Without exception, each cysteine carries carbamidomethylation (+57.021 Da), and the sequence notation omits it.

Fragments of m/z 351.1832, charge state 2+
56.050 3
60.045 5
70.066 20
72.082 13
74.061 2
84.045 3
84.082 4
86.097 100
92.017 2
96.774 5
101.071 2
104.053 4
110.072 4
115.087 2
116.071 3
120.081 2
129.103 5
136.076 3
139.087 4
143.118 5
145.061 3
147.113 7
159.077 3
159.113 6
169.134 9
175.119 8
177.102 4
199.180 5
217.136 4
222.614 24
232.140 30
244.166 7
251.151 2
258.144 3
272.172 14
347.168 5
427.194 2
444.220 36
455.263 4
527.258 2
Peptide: SGLPDGR
Estimated confidence: 0.98
Mods: none | Elemental formula: C28H48N10O11 | Theoretical neutral mass: 700.3504 Da | Explained intensity: 64% | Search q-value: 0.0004 | Precursor neutral mass: 700.352 Da | Residues whose order the peaks leave open: S1-G2
Marked peaks: 60.045 -> a1, 70.066 -> P immonium, 86.097 -> L/I immonium, 145.061 -> b2, 175.119 -> y1, 222.614 -> y4 2+, 232.140 -> y2, 258.144 -> b3, 347.168 -> y3, 427.194 -> y4-NH3, 444.220 -> y4

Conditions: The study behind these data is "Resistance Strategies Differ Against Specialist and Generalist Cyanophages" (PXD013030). Sample conditions: organism: Synechococcus; treatment: cyanophage infection. Digestion was done with trypsin. Spectra from Q Exactive, fragmentation method HCD.